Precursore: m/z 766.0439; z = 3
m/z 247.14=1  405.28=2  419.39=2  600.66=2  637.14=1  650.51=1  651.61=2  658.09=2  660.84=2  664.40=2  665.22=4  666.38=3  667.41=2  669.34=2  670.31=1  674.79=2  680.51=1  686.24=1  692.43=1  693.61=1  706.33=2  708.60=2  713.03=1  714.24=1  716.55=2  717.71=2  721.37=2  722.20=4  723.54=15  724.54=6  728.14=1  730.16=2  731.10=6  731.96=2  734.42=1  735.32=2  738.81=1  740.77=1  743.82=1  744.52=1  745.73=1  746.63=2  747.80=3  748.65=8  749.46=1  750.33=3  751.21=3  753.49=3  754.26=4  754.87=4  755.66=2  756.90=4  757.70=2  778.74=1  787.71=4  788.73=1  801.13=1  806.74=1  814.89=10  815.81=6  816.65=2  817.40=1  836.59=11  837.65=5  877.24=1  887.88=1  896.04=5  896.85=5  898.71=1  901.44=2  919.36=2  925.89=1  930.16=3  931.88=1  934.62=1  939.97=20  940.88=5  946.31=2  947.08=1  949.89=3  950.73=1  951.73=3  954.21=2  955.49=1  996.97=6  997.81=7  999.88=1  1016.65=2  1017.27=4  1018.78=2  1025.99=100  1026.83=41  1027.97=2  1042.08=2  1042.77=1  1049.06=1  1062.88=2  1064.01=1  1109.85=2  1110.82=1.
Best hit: DMGDSYVSIEHLLLGYLQDK
Certainty: secure, 99%
Precursor mass error: +0.2 ppm; Intensity explained: 46%; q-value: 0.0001; Observed mass: 2295.110 Da; Stretches of unproven order: D1-M2, V7-S8, I9-L13, G15-L17, Q18-K20
Fragment annotation: y6 (723.54); y7 (836.59); y12(2+) (721.37); y14(2+) (814.89); y15(2+) (896.04); y16(2+) (939.97); y17(2+) (996.97); y18(2+) (1025.99); b6 (669.34); b17(2+) (954.21); y6-NH3 (706.33); b7-H2O (750.33); y6 13C (724.54); y7 13C (837.65)

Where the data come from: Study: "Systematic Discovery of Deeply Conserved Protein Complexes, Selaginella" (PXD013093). Material from Selaginella moellendorffii was analysed. Native extract in Tris/NaCl/NP40 buffer; SEC or triple-column ion exchange (PolyWax, PolyWax, PolyCAT) HPLC fractionation; SP3 or ultrafiltration buffer exchange, reduction/alkylation, trypsin digest, C18 desalting; 75 min data-dependent LC-MS/MS on Orbitrap Fusion/Lumos. Experimental condition: run type: fraction series; material: green tissue; extract: native protein extract, size exclusion chromatography; fraction: SEC fraction 20. The protease here was trypsin. Tandem mass spectra were obtained on Orbitrap Fusion Lumos. The fragment scans are low resolution (about ±0.5 m/z).